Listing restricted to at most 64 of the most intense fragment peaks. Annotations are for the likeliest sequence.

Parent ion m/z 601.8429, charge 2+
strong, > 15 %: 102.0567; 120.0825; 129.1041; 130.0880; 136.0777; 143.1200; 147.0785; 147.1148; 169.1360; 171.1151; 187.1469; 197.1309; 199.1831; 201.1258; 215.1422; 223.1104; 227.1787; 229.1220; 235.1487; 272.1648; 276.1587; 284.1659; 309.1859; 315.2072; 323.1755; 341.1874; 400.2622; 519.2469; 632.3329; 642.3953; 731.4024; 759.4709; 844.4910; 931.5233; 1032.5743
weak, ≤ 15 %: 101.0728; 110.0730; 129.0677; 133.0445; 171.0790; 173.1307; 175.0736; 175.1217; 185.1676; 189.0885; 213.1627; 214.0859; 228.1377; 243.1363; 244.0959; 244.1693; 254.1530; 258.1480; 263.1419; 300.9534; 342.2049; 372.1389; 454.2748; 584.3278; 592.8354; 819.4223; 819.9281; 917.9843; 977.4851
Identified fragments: 147.1148 [y1 +K], 276.1587 [y2 +E], 519.2469 [y4 +NE], 632.3329 [y5 +L], 731.4024 [y6 +V], 844.4910 [y7 +L], 931.5233 [y8 +S], 1032.5743 [y9 +T], 171.1151 [b2 +GL], 272.1648 [b3 +T], 129.1041 [y1-H2O], 130.0880 [y1-NH3], 258.1480 [y2-H2O], 254.1530 [b3-H2O], 341.1874 [b4-H2O], 454.2748 [b5-H2O], 143.1200 [a2], 244.1693 [a3], 592.8354 [parent-H2O²⁺], 171.0790 [int TS-H2O], 173.1307 [int SL-CO], 185.1676 [int LV-CO], 187.1469 [int LT-CO], 189.0885 [int TS], 197.1309 [int LT-H2O], 201.1258 [int SL], 213.1627 [int LV], 215.1422 [int LT], 228.1377 [int LN], 244.0959 [int NE], 102.0567 [imm(E)]
Interpretation: GLTSLVLNEEK, almost certain, 99%
Chemical formula: C52H91N13O19; Share of listed intensity explained: 58%; Cleavages seen: 8 of 10; Species: Carnobacterium maltaromaticum; Precursor neutral mass: 1201.671 Da

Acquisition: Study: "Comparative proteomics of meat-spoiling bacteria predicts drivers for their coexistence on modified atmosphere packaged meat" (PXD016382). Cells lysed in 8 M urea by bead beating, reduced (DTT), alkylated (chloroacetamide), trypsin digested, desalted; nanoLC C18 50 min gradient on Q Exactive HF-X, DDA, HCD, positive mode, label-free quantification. Sample conditions: material: bacterial cells; medium: meat simulation medium; time: exponential growth phase. The proteins had been digested by trypsin. Fragmentation by HCD; spectra measured on Q Exactive HF-X.